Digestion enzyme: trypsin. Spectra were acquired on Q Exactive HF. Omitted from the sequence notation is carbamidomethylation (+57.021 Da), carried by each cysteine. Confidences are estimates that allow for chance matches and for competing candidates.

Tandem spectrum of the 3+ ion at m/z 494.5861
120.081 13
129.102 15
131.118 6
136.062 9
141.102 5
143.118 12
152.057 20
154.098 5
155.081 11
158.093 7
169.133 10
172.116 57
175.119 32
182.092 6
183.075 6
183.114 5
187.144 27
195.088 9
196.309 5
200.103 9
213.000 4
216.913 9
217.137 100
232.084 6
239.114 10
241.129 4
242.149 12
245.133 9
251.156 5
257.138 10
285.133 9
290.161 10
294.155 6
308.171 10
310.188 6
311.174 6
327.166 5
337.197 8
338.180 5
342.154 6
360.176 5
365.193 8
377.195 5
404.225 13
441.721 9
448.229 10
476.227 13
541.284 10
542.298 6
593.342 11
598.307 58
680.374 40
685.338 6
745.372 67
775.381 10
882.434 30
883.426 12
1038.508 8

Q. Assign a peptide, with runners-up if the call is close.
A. MLQAGVHFGHQTR
Certainty: high, 99%

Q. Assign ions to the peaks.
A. imm F = 120.081; y1-NH3 = 158.093; y1 = 175.119; int. GH = 195.088; int. QA = 200.103; a2 = 217.137; int. LQ = 242.149; b2 = 245.133; int. HF-CO = 257.138; int. HF = 285.133; int. GVH = 294.155; int. HFG = 342.154; int. AGVH = 365.193; y3 = 404.225; y7++ = 441.721; y4 = 541.284; y5 = 598.307; y6 = 745.372; y7 = 882.434

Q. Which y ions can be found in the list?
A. y1, y3, y4, y5, y6 and y7.